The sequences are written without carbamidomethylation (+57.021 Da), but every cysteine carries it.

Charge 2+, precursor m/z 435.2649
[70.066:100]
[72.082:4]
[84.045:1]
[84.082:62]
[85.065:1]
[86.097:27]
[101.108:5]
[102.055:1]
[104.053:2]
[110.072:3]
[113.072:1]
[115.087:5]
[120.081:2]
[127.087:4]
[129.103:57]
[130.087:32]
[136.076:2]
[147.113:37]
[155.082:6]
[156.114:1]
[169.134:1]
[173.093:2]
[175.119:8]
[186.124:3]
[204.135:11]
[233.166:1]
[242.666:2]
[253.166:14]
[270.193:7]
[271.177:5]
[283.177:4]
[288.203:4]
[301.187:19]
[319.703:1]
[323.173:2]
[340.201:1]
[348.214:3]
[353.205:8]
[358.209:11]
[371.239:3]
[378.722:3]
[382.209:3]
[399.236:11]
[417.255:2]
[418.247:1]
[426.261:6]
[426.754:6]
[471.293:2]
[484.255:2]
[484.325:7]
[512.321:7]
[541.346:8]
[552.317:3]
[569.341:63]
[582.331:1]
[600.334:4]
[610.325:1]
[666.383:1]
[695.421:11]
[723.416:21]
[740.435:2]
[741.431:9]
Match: LRELGPGK
Estimated confidence: 0.99
Mods: none
Molecular formula: C38H68N12O11
Explained intensity: 89%
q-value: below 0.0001
From protein: Agrin (Agrn, A2ASQ1)
Residues: 1075-1082
Organism: Mus musculus
Precursor neutral mass: 868.515 Da
Residues whose order the peaks leave open: none
Peak annotations:
[70.066:100] (immonium P)
[72.082:4] (none)
[84.045:1] (immonium E-H2O)
[84.082:62] (immonium K-NH3)
[85.065:1] (none)
[86.097:27] (immonium L/I)
[101.108:5] (immonium K)
[102.055:1] (immonium E)
[104.053:2] (none)
[110.072:3] (none)
[113.072:1] (none)
[115.087:5] (none)
[120.081:2] (none)
[127.087:4] (int GP-CO)
[129.103:57] (y1-H2O)
[130.087:32] (y1-NH3)
[136.076:2] (none)
[147.113:37] (y1)
[155.082:6] (int GP)
[156.114:1] (none)
[169.134:1] (none)
[173.093:2] (none)
[175.119:8] (none)
[186.124:3] (y2-H2O)
[204.135:11] (y2)
[233.166:1] (none)
[242.666:2] (none)
[253.166:14] (b2-NH3)
[270.193:7] (b2)
[271.177:5] (none)
[283.177:4] (y3-H2O)
[288.203:4] (none)
[301.187:19] (y3)
[319.703:1] (none)
[323.173:2] (none)
[340.201:1] (y4-H2O)
[348.214:3] (none)
[353.205:8] (b7-H2O^2)
[358.209:11] (y4)
[371.239:3] (a3)
[378.722:3] (y7^2)
[382.209:3] (b3-NH3)
[399.236:11] (b3)
[417.255:2] (none)
[418.247:1] (none)
[426.261:6] (p-H2O^2)
[426.754:6] (p-NH3^2)
[471.293:2] (y5)
[484.255:2] (none)
[484.325:7] (a4)
[512.321:7] (b4)
[541.346:8] (a5)
[552.317:3] (b5-NH3)
[569.341:63] (b5)
[582.331:1] (y6-H2O)
[600.334:4] (y6)
[610.325:1] (none)
[666.383:1] (none)
[695.421:11] (a7)
[723.416:21] (b7)
[740.435:2] (none)
[741.431:9] (none)

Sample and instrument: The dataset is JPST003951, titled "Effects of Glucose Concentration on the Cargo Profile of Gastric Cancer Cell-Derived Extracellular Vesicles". The origin of the sample is Mus musculus. The sample: strain: GAN-KP gastric cancer cells; material: extracellular vesicles from conditioned medium. Proteolysis: trypsin. The data come from Q Exactive.